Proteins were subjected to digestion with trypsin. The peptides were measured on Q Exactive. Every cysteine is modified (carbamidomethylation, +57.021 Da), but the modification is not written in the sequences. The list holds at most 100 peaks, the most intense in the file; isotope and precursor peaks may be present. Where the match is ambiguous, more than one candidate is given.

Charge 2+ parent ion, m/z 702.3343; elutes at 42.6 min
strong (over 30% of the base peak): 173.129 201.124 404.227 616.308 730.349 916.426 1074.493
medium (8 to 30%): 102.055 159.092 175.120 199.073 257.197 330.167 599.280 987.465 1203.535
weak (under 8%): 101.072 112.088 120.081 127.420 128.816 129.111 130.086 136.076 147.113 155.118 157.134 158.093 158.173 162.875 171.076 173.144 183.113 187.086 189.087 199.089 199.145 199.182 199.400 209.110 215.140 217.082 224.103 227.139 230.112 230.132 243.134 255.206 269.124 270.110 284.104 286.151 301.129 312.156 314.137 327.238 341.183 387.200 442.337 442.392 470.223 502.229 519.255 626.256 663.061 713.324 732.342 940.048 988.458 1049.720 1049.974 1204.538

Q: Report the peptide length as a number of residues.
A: Residue count: 12.

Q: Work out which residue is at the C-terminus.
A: R (arginine).

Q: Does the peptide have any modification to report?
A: No, nothing to report.

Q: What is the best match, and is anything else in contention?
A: SLESAWNPDTQR
Reliability: firm

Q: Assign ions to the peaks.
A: 173.129: a2 | 616.308: y5 | 916.426: y7 | 1074.493: y9 | 201.124: b2 | 730.349: y6 | 404.227: y3 | 159.092: immonium W | 175.120: y1 | 1203.535: y10 | 987.465: y8 | 199.073: internal-ES-H2O | 599.280: y5-NH3 | 102.055: immonium E | 330.167: b3 | 1204.538: y10 iso1 | 215.140: internal-LE-CO | 713.324: y6-NH3 | 217.082: internal-ES | 470.223: b5-H2O | 519.255: y4 | 387.200: y3-NH3 | 301.129: internal-WN | 286.151: y2-NH3 | 502.229: y4-NH3 | 112.088: immonium R-NH3 | 312.156: b3-H2O | 314.137: internal-PDT | 158.093: y1-NH3 | 101.072: immonium Q | 243.134: internal-LE | 189.087: internal-ES-CO | 183.113: b2-H2O | 230.112: internal-TQ

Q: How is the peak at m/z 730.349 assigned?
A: At m/z 730.349 the ion is y6, which denotes the last 6 residues (NPDTQR), charge 1+.

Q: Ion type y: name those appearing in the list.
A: y1, y3, y4, y5, y6, y7, y8, y9 and y10.